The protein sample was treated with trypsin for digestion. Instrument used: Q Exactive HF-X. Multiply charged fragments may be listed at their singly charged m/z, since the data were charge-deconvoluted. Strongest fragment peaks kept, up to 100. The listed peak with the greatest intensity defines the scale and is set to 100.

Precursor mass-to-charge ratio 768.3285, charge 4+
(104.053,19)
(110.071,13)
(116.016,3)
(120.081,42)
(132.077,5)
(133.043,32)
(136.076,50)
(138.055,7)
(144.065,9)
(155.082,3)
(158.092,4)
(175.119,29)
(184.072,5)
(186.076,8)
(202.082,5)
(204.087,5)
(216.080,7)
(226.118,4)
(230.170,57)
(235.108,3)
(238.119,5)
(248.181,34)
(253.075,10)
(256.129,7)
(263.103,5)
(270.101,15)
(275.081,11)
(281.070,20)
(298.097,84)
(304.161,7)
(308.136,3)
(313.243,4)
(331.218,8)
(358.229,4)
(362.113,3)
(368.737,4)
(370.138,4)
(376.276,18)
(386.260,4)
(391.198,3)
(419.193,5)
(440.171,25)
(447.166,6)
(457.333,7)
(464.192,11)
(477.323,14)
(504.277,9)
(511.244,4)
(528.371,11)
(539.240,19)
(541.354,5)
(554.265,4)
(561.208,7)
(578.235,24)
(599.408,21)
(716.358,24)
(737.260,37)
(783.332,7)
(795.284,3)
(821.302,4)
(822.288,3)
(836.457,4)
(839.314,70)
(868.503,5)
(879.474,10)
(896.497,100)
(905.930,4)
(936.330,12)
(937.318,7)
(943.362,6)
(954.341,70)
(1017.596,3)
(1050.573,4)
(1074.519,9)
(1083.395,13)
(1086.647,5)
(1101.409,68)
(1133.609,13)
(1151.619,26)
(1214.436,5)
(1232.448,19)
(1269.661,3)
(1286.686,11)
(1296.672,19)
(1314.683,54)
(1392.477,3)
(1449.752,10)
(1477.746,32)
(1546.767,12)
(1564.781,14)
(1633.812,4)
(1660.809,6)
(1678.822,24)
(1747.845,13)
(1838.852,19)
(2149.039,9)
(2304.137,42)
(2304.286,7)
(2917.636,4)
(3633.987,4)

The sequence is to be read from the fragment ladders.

Since the precursor at m/z 768.3285 has charge 4+, its neutral mass is 3069.285 Da.

Reading from the C-terminal end, the y series starts at water plus a proton (19.018):
y1 175.119: +156.101 = R
y2 304.161: +129.042 = E
y3 464.192: +160.031 = C(+57.02)
y4 578.235: +114.043 = N
y6 839.314: +261.079 = maybe C(+57.02) + T, or M(+15.99) + N; order not shown
y7 954.341: +115.027 = D
y8 1101.409: +147.068 = F
y9 1232.448: +131.039 = M
y10 1392.477: +160.029 = C(+57.02)
Between the last y ion and the whole peptide (MH+): 1677.82 = a stretch that the mass alone does not identify

b ladder, starting at 1.007 for a proton, read from the N-terminus:
b2 298.097: +297.090 = maybe C(+57.02) + H; order not shown
b4 440.171: +142.074 = possibly A + A
b5 539.240: +99.069 = V
b6 896.497: +357.257 = K(+229.16)
b8 1050.573: +154.076 = maybe G + P; order not shown
b9 1151.619: +101.046 = T
b10 1314.683: +163.064 = Y
b11 1477.746: +163.063 = Y
b12 1564.781: +87.035 = S
b13 1678.822: +114.041 = N
b14 1838.852: +160.030 = C(+57.02)

These singly charged ions give only part of the sequence: [297.090][142.074]VK[+229.1629][154.076]TYYSNC[+57.0215]MFD[261.079]NC[+57.0215]ER.

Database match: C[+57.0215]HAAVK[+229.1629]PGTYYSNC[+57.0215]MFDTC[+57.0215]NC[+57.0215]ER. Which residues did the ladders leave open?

297.090 Da is C[+57.0215]H, whose residues add up to 297.090.
142.074 Da is AA, whose residues add up to 142.074.
154.076 Da is PG, whose residues add up to 154.074.
261.079 Da is TC[+57.0215], whose residues add up to 261.078.
Whole peptide: calculated 3069.286 Da, measured 3069.285.

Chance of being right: 98%
Assignments: b6 at 896.497, b2 at 298.097, y6 at 839.314, y7 at 954.341, y8 at 1101.409, tag ion at 230.170, b10 at 1314.683, immonium Y at 136.076, immonium F at 120.081, b11 at 1477.746, a1 at 133.043, y1 at 175.119, b9 at 1151.619, b4 at 440.171, y4 at 578.235, b13 at 1678.822, internal AAVK[+229.1629] at 599.408, b10-H2O at 1296.672, b5 at 539.240, b14 at 1838.852, y9 at 1232.448, immonium M at 104.053, a2 at 270.101, b12 at 1564.781, immonium H at 110.071, y8-H2O at 1083.395, b9-H2O at 1133.609, b12-H2O at 1546.767, y7-H2O at 936.330, internal NC[+57.0215] at 275.081, internal AVK[+229.1629] at 528.371, a10 at 1286.686, y3 at 464.192, a11 at 1449.752, b6-NH3 at 879.474, internal PGT at 256.129, y4-NH3 at 561.208, y7-NH3 at 937.318, internal VK[+229.1629] at 457.333, y2 at 304.161, b13-H2O at 1660.809, y3-NH3 at 447.166, internal FD at 263.103, internal SN at 202.082, internal SN-H2O at 184.072, internal PGTY at 419.193, a6 at 868.503, y9-H2O at 1214.436, internal PGT-H2O at 238.119, b8 at 1050.573, a5 at 511.244, y1-NH3 at 158.092, y6-H2O at 821.302, internal PG at 155.082, y10 at 1392.477, internal SNC[+57.0215] at 362.113, internal FD-CO at 235.108, y6-NH3 at 822.288